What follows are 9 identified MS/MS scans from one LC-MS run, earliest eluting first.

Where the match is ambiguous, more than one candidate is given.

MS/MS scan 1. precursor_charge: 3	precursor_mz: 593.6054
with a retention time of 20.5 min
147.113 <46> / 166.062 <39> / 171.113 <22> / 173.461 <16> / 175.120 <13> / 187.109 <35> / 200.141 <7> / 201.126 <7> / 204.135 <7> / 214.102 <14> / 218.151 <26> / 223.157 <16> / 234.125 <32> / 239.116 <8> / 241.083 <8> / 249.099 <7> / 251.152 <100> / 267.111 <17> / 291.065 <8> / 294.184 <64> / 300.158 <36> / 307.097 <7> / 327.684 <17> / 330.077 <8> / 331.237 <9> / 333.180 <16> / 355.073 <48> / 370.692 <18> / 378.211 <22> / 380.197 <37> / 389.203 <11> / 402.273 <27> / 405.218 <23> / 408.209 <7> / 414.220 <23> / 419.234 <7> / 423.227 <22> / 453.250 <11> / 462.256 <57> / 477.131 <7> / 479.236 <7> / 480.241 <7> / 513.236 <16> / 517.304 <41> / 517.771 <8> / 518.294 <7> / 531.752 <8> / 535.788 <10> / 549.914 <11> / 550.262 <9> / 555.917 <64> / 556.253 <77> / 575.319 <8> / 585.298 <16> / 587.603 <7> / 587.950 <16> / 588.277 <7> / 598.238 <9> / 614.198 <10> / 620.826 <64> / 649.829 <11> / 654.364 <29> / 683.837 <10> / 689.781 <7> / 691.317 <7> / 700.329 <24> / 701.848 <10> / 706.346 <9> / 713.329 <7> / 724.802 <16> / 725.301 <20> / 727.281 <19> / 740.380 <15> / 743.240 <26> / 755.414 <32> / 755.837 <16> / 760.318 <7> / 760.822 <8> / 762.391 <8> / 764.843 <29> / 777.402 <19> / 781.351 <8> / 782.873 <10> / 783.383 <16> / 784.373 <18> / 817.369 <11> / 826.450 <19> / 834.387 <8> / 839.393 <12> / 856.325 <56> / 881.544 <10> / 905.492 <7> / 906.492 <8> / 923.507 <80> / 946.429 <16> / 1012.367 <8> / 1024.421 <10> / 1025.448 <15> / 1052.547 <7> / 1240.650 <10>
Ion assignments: b2 at 251.152; y9 at 923.507; y15 3+ M+1 at 556.253; y15 3+ at 555.917; y9 2+ at 462.256; b7 at 856.325; y1 at 147.113; y5 at 517.304; b3 at 380.197; int N[+0.9840]AL at 300.158; y7 at 755.414; y6 at 654.364; y14 2+ at 764.843; y4 at 402.273; y2 at 218.151; y13 2+ at 700.329; y8-NH3 2+ at 405.218; y7 2+ at 378.211; b13 2+ M+1 at 725.301; b6 at 727.281; y8 at 826.450; y6 2+ at 327.684; int HE at 267.111; a2 at 223.157; y14-H2O 2+ at 755.837; b13 2+ at 724.802; y9-H2O 2+ at 453.250; b9 at 1024.421; b5 at 598.238; y3 at 331.237; int TH at 239.116; b14 2+ at 781.351; y10-H2O 2+ at 517.771; int C[+58.0055]E at 291.065; y9-H2O M+1 at 906.492; y2-H2O at 200.141; y9-H2O at 905.492; y13-H2O 2+ at 691.317; y2-NH3 at 201.126; int EGC[+58.0055]E at 477.131; parent-H2O 3+ at 587.603; y10 at 1052.547; int HE-H2O at 249.099
Peptide: IHEGC[+58.0055]EEPATHN[+0.9840]ALAK [probable]

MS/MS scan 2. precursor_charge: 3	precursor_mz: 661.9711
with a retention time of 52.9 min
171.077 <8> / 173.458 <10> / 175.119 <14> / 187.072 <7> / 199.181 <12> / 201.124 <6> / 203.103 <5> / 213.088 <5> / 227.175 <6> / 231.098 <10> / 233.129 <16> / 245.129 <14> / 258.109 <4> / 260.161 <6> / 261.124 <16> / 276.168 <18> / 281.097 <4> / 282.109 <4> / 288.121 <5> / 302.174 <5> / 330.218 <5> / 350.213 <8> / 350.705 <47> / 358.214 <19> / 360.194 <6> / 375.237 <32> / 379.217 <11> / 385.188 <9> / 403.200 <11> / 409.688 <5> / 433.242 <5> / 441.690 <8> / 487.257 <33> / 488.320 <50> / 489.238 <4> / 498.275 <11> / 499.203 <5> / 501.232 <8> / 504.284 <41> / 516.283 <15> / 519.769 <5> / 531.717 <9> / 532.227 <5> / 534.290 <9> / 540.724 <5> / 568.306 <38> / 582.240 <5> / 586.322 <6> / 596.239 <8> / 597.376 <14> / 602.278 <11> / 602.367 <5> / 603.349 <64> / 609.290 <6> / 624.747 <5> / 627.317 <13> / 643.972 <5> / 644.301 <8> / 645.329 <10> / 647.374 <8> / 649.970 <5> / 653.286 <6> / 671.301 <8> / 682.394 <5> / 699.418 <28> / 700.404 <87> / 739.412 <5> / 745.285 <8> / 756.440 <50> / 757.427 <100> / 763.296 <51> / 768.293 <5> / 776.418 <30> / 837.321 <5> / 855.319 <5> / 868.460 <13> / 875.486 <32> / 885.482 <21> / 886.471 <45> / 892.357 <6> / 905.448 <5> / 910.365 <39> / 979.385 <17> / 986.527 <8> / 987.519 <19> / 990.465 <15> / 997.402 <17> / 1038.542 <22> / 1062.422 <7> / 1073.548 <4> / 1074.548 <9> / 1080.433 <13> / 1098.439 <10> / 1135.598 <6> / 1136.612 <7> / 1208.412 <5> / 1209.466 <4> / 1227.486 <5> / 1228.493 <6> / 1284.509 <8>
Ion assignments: y7 at 757.427; y6 at 700.404; y5 at 603.349; b7 at 763.296; y4 at 488.320; y6 2+ at 350.705; y8 at 886.471; b8 at 910.365; y3 at 375.237; y3-NH3 at 358.214; y9 at 987.519; y2 at 276.168; b9-H2O at 979.385; b9 at 997.402; y1 at 175.119; y8-H2O at 868.460; b10-H2O at 1080.433; b6 at 602.278; y7 2+ at 379.217; b10 at 1098.439; int TE at 231.098; y10 at 1074.548; b12 at 1284.509; b5 at 501.232; b7-H2O at 745.285; int AD at 187.072; int VT at 201.124; y5-NH3 at 586.322; b8-H2O at 892.357; b11 M+1 at 1228.493; b9 2+ at 499.203; y5 2+ at 302.174; b10-H2O 2+ at 540.724; b11 at 1227.486; y6-H2O at 682.394; int TE-CO at 203.103; int PN[+0.9840] at 213.088; int TEG at 288.121; y7-H2O at 739.412; b3 at 258.109; b11-H2O at 1209.466
Peptide: AADKDTC[+58.0055]FSTEGPN[+0.9840]LVTR [probable]
Species: Mus musculus

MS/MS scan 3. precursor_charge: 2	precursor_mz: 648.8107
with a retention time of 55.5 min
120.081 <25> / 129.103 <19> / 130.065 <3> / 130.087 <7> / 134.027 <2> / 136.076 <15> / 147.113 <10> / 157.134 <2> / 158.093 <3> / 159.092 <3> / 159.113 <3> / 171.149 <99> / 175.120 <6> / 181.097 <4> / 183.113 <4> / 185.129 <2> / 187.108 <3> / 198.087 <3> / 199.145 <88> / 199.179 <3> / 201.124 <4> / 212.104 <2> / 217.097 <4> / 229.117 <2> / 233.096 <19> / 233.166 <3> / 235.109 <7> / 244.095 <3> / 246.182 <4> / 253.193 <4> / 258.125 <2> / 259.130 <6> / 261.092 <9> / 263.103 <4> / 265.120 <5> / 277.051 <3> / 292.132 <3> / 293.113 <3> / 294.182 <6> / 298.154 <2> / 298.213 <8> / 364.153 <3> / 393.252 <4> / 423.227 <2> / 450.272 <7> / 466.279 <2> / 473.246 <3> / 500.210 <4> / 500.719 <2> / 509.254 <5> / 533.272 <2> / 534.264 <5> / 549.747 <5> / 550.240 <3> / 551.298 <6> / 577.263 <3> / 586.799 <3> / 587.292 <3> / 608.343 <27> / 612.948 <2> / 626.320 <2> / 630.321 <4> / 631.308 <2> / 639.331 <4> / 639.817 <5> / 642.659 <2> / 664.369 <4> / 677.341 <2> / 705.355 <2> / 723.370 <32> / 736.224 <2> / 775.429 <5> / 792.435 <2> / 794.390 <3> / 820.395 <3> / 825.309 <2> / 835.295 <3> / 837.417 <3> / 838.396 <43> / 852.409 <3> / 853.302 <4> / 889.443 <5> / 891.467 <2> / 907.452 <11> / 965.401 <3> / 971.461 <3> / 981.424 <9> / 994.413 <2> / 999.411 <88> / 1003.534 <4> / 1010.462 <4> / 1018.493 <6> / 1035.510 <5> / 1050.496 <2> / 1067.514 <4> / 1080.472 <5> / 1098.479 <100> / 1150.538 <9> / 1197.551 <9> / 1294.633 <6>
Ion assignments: y10 at 1098.479; a2 at 171.149; b2 at 199.145; y9 at 999.411; y8 at 838.396; y7 at 723.370; y6 at 608.343; immonium F at 120.081; y1-H2O at 129.103; int VC[+58.0055]-CO at 233.096; y1 at 147.113; int VC[+58.0055] at 261.092; y11 at 1197.551; b3 at 298.213; y4 at 450.272; y1-NH3 at 130.087; y10-H2O at 1080.472; y10 2+ at 549.747; y9 2+ at 500.210; y3 at 393.252; y2 at 246.182; y10 2+ M+1 at 550.240; int C[+58.0055]D at 277.051; y9 2+ M+1 at 500.719; y7-H2O at 705.355
Peptide: VVVC[+58.0055]DN[+0.9840]GTGFVK [probable]

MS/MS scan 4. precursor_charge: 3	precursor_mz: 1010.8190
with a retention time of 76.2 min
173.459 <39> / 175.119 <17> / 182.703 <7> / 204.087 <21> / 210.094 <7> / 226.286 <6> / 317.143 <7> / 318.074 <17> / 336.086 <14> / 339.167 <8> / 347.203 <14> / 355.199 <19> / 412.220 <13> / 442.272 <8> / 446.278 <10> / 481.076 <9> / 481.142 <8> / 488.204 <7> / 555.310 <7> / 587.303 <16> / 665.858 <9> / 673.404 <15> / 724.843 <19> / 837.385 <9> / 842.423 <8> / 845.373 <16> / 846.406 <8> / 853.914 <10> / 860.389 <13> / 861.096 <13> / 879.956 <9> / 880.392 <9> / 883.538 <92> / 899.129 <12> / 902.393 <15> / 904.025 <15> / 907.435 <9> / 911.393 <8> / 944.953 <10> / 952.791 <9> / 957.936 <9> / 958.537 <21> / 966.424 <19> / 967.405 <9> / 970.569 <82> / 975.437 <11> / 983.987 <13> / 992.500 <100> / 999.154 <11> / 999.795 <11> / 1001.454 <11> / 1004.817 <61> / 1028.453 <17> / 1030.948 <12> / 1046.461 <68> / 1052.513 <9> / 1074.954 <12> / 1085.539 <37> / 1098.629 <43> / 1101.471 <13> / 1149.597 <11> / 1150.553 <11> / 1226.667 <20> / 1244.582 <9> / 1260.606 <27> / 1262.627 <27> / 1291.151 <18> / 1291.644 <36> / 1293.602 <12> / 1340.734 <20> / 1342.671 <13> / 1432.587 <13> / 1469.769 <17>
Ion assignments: y18 2+ at 992.500; y8 at 883.538; y9 at 970.569; b9 at 1046.461; parent-NH3 3+ at 1004.817; y10 at 1098.629; y19 2+ at 1085.539; y23 2+ M+1 at 1291.644; y22 2+ at 1262.627; y12 at 1340.734; y11 at 1226.667; b17 2+ at 966.424; int PEK at 355.199; y23 2+ at 1291.151; b3-H2O at 318.074; y1 at 175.119; b9-H2O at 1028.453; y13 at 1469.769; b15 2+ at 845.373; y6 at 673.404; b16 2+ at 902.393; y3 at 347.203; b3 at 336.086; b13 at 1432.587; int GPEK at 412.220; y18-NH3 2+ at 983.987; b8 at 860.389; y20 2+ at 1149.597; y4 at 446.278; y15 2+ at 879.956; y8 2+ at 442.272
Peptide: SSC[+58.0055]LGPEKWPGAC[+58.0055]KENQQSPINIVTAR selected as M+1 [probable]

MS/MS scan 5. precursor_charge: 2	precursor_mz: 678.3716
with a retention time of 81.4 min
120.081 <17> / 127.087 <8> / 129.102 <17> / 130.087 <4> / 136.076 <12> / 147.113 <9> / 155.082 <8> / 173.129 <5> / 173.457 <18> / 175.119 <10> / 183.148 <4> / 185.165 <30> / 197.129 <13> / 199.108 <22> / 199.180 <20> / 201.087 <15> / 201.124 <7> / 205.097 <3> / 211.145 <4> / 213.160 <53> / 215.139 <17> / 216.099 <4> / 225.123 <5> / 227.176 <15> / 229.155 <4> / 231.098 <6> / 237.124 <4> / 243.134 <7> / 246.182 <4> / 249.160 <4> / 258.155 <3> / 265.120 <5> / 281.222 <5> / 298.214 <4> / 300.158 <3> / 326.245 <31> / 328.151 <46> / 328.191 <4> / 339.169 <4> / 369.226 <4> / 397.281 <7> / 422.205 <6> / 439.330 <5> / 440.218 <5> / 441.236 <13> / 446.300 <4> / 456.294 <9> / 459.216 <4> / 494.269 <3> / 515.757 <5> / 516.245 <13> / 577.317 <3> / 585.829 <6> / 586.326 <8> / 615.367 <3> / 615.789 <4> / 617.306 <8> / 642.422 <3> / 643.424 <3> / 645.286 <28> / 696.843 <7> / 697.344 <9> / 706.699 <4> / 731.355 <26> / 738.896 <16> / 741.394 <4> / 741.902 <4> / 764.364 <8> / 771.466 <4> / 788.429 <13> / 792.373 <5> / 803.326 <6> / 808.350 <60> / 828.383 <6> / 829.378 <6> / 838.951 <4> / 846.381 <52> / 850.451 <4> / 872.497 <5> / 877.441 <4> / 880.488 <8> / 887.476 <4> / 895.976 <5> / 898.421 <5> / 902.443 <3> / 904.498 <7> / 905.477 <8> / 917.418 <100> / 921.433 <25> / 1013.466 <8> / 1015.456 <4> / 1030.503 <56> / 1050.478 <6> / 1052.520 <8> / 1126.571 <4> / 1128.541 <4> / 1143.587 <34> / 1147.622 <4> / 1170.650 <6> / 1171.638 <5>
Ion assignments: y8 at 917.418; y9 at 1030.503; b2 at 213.160; y7 at 846.381; y10 at 1143.587; b3 at 326.245; a2 at 185.165; y6 at 731.355; y1 at 175.119; y4 at 456.294; y5 at 617.306; y9-NH3 at 1013.466; int VILA at 397.281; y9 2+ at 515.757; b4 at 439.330; y10-NH3 at 1126.571; y8 2+ at 459.216; int ILA at 298.214; int LAN[+0.9840] at 300.158
Peptide: LVILAN[+0.9840]NC[+58.0055]PALR [probable]
Species: Mus musculus

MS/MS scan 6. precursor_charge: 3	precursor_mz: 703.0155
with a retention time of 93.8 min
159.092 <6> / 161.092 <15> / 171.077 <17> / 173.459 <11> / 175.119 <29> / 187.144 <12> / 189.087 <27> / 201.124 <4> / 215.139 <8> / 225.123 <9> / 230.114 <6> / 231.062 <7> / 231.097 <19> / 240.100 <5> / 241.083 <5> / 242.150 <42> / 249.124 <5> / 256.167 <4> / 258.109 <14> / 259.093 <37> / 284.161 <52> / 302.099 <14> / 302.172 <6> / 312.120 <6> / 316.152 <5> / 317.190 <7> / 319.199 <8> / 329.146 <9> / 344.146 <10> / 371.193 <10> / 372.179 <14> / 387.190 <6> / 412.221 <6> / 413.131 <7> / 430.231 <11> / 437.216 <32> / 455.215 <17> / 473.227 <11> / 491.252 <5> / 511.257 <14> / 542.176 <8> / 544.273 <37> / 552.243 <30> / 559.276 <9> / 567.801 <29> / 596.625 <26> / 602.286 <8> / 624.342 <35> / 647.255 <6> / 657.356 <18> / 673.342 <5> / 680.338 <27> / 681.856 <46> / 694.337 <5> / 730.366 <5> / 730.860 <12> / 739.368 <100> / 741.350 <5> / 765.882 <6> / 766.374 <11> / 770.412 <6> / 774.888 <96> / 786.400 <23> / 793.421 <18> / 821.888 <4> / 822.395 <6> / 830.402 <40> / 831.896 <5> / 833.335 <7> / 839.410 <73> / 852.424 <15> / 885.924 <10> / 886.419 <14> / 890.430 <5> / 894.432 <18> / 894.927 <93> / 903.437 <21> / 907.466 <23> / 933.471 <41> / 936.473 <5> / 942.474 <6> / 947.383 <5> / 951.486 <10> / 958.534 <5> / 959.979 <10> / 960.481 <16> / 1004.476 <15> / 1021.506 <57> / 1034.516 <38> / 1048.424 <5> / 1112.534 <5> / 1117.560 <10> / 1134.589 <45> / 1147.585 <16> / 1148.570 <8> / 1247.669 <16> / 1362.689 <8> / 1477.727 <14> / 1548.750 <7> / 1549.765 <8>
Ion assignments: y12 2+ at 739.368; y13 2+ at 774.888; y15-NH3 2+ at 894.927; y14 2+ at 839.410; y8 at 1021.506; b3-H2O at 284.161; y11 2+ at 681.856; y9 at 1134.589; int LQ at 242.150; y14-H2O 2+ at 830.402; y10 2+ at 624.342; y3 at 437.216; y4 at 552.243; y9 2+ at 567.801; y1 at 175.119; b2 at 189.087; y5 at 680.338; y7 at 907.466; y15 2+ at 903.437; y6 at 793.421; y15-H2O 2+ at 894.432; b2-H2O at 171.077; y16 2+ M+1 at 960.481; y10 at 1247.669; y8-NH3 at 1004.476; a2 at 161.092; int AN(deam)D at 302.099; y12 at 1477.727; y8 2+ at 511.257; int QE at 258.109; y12-NH3 2+ at 730.860; int TL-CO at 187.144; b4 at 430.231; y13-NH3 2+ at 766.374; y9-NH3 at 1117.560; int LQE at 371.193; y16 2+ at 959.979; int N(deam)DI at 344.146; int QEA at 329.146; b5 at 559.276; int TL at 215.139; int N(deam)D at 231.062; y13-H2O 2+ at 765.882; b4-H2O at 412.221; b3 at 302.172; int QE-CO at 230.114; int QE-H2O at 240.100; y7-NH3 at 890.430; y11-NH3 2+ at 673.342; y12-H2O 2+ at 730.366
Peptide: STLQEAN(deam)DILNNLKDFDR [secure]
Explained intensity: 69%
Bond coverage: 15 of 17
Species: Mus musculus
Residues the ladder does not order: S1-T2, F16-D17

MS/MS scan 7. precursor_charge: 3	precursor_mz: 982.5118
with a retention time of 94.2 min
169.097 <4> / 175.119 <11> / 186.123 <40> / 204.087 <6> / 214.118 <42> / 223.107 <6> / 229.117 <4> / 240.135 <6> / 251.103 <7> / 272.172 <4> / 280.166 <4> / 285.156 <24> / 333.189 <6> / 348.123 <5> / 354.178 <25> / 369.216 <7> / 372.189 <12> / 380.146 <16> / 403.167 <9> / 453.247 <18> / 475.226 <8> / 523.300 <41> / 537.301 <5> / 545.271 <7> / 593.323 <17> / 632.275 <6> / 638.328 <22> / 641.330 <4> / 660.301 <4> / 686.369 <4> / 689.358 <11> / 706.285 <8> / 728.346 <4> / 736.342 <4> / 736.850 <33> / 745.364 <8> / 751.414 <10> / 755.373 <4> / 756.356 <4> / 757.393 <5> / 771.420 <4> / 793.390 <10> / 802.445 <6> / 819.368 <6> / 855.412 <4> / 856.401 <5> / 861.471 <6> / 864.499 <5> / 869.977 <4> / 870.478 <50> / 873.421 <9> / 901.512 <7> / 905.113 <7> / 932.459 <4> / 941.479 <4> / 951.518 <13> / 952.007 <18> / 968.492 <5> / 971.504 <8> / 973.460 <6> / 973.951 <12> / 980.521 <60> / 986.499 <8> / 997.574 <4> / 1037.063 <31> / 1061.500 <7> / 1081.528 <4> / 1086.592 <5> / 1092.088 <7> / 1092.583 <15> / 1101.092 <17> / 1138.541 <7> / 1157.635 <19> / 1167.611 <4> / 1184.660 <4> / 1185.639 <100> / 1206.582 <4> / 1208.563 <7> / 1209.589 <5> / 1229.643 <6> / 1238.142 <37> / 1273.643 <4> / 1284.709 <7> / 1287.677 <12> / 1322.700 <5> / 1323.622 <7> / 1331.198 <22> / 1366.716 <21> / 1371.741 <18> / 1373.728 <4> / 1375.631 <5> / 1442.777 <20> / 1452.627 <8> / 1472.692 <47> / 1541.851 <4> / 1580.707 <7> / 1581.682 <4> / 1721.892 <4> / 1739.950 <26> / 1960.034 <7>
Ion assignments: y10 at 1185.639; y18 2+ at 980.521; y16 2+ at 870.478; b2 at 214.118; y4 at 523.300; a2 at 186.123; y22 2+ at 1238.142; y19 2+ at 1037.063; y16 at 1739.950; b4-H2O at 354.178; b3 at 285.156; y5 at 638.328; y24 2+ at 1331.198; y25 2+ at 1366.716; y13 at 1442.777; y21 2+ at 1157.635; y17 2+ at 952.007; b5-H2O at 453.247; y12 at 1371.741; y20 2+ at 1101.092; y10 2+ at 593.323; y20-NH3 2+ at 1092.583; y23 2+ at 1287.677; b4 at 372.189; y1 at 175.119; y6 at 751.414; b8 at 873.421; int C[+58.0055]LQ at 403.167; b9 at 986.499; b7 at 745.364; y11 at 1284.709; y18 at 1960.034; int PTVA at 369.216; y20-H2O 2+ at 1092.088; b6 at 632.275; y16-H2O 2+ at 861.471; b9-H2O at 968.492; int SVC[+58.0055] at 348.123; y7 at 864.499; y14 at 1541.851; int IN[+0.9840] at 229.117; b11 at 1206.582; y14 2+ at 771.420; b8-H2O at 855.412; y12 2+ at 686.369
Peptide: NVASVC[+58.0055]LQIGYPTVASVPHSIIN[+0.9840]GYKR [probable]
Species: Mus musculus

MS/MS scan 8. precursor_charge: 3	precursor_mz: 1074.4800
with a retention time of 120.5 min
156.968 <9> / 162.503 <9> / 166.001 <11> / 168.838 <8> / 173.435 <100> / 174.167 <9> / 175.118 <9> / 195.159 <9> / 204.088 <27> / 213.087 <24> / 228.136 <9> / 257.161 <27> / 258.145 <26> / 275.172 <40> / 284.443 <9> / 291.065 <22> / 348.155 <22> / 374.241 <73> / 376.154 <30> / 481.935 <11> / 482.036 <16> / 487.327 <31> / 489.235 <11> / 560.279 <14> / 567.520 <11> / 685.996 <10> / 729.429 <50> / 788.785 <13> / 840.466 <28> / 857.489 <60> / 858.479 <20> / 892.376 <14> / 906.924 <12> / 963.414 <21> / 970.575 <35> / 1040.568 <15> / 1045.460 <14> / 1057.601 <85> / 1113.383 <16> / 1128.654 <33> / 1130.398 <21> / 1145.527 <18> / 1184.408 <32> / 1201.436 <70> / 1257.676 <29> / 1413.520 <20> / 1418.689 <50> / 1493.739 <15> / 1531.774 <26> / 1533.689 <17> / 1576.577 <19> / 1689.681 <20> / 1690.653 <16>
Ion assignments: y9 at 1057.601; y3 at 374.241; b10 at 1201.436; y7 at 857.489; y6 at 729.429; y12 at 1418.689; y2 at 275.172; y8 at 970.575; y10 at 1128.654; b10-NH3 at 1184.408; y4 at 487.327; int TC[+58.0055]I at 376.154; y11 at 1257.676; y7-NH3 at 840.466; y2-H2O at 257.161; y2-NH3 at 258.145; y13 at 1531.774; int PD at 213.087; int C[+58.0055]E at 291.065; b9 at 1130.398; y7 M+1 at 858.479; b12 at 1413.520; b14 at 1689.681; b13 at 1576.577; b9-NH3 at 1113.383; y9-NH3 at 1040.568; int PDYI at 489.235; int VQ at 228.136
Peptide: YMNC[+58.0055]GQTC[+58.0055]IAPDYILC[+58.0055]EASLQNQIVQK selected as M+1 [probable]

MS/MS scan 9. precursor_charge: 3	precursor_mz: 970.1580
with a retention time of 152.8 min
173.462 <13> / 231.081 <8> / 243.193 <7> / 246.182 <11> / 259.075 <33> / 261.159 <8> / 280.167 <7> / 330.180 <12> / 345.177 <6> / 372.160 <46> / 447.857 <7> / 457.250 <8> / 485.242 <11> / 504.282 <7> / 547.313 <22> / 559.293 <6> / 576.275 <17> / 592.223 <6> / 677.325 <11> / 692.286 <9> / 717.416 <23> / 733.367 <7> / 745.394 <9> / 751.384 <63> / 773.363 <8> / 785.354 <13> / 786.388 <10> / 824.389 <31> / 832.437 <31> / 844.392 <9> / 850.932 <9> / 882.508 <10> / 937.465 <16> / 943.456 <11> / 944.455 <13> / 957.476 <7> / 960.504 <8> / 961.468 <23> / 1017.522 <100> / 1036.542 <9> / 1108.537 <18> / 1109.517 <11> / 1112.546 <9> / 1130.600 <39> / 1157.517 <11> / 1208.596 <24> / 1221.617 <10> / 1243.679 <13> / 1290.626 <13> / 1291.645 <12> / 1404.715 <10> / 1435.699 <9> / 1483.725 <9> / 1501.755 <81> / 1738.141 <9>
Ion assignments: y10 at 1017.522; y14 at 1501.755; y14 2+ at 751.384; int PC[+58.0055]I at 372.160; y11 at 1130.600; int PC[+58.0055] at 259.075; y8 at 832.437; b9 at 961.468; y7 at 717.416; y5 at 547.313; b10 at 1108.537; b12-H2O at 1290.626; b9-H2O M+1 at 944.455; y12 at 1243.679; b12-NH3 at 1291.645; b9-H2O at 943.456; y2 at 246.182; int PC[+58.0055]IL at 485.242; b11 at 1221.617; y13 at 1404.715; b8-H2O at 844.392; int PC[+58.0055]-CO at 231.081; int FL at 261.159; y9 at 960.504; b5 at 504.282
Peptide: GLYGINEDVFLSVPC[+58.0055]ILGQN[+0.9840]GISDVVK [probable]
Species: Mus musculus

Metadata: The sample analysed here came from Mus musculus. enzyme=trypsin. MS/MS acquired on Orbitrap Fusion.